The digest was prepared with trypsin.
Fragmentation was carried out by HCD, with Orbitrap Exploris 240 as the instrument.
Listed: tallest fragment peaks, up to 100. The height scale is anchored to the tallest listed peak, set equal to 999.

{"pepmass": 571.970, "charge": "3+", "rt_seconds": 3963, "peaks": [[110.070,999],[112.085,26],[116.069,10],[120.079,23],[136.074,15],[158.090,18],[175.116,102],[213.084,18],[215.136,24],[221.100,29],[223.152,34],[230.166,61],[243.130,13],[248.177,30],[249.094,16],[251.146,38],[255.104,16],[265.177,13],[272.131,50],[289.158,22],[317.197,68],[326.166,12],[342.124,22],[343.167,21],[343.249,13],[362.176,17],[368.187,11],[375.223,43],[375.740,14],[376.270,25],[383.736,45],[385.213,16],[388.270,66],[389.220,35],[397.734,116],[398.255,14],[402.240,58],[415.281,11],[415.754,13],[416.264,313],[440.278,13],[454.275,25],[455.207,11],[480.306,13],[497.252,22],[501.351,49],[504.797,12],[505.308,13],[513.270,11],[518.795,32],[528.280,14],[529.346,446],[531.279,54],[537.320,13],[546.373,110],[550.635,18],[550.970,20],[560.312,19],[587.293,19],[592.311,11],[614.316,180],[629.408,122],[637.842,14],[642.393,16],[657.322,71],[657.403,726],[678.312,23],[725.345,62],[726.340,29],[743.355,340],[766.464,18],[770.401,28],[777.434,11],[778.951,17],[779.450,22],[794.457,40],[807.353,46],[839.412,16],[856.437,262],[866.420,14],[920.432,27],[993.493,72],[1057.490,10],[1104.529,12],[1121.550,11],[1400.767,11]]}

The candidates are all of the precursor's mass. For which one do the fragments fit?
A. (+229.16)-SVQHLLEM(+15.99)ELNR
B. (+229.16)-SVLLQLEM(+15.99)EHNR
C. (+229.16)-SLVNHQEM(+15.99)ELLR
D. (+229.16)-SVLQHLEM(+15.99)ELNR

D

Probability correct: 99%
Ion assignments: 110.070 = H immonium | 657.403 = b4 | 529.346 = b3 | 743.355 = y6-CH4SO | 416.264 = b2 | 856.437 = y7-CH4SO | 614.316 = y5-CH4SO | 629.408 = a4 | 397.734 = b5²⁺ | 175.116 = y1 | 993.493 = y8-CH4SO | 317.197 = b1 | 388.270 = a2 | 230.166 = cleaved tag | 402.240 = y3 | 531.279 = y4 | 272.131 = y2-NH3 | 501.351 = a3 | 807.353 = y6 | 794.457 = b5 | 251.146 = internal HL | 389.220 = b5-NH3²⁺ | 223.152 = internal HL-CO | 518.795 = b7²⁺ | 770.401 = b11²⁺ | 920.432 = y7 | 112.085 = R-NH3 immonium | 454.275 = b6²⁺ | 215.136 = internal LE-CO | 678.312 = y5 | 289.158 = y2 | 550.970 = parent-CH4SO³⁺+i | 766.464 = a5 | 158.090 = y1-NH3 | 550.635 = parent-CH4SO³⁺ | 385.213 = y3-NH3 | 398.255 = b2-H2O | 243.130 = internal LE | 592.311 = b8²⁺ | 513.270 = y4-H2O | 1121.550 = y9-CH4SO | 777.434 = b5-NH3 | 1057.490 = y8